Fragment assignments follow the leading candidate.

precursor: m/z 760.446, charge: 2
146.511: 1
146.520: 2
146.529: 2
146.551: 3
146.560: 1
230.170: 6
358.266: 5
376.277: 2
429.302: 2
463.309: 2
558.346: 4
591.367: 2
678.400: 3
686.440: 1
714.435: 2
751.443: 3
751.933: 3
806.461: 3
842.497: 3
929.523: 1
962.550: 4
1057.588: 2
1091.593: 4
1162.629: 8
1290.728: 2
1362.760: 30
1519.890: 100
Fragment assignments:
ion	m/z
p	1519.890
y9	1162.629
intact tag	230.170
y1-H2O	358.266
y7	962.550
b3	558.346
y8	1091.593
y4	678.400
b6	842.497
y5	806.461
p-H2O++	751.443
p-NH3++	751.933
y2	463.309
b5	714.435
b8	1057.588
b2	429.302
y1	376.277
y3	591.367
b7	929.523
a5	686.440
Rank 1: K[+229.1629]AEGVQSQSK[+229.1629] (more likely than not); alternatively [+229.1629]-KAEGVQSQSK[+229.1629] (less likely)
Protein: Ribosome-binding protein 1 (Rrbp1, Q99PL5); Neutral mass: 1518.877 Da

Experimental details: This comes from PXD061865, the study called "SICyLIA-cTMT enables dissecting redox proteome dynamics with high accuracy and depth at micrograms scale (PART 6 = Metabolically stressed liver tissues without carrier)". Species sampled: Mus musculus. Sample details: strain: C57BL/6J background; material: liver; tmt channels: wild type and ob/ob mouse livers. The proteins had been digested by trypsin. Instrument for these spectra: Orbitrap Fusion Lumos. The software merged each recognised isotope cluster into one peak at charge 1.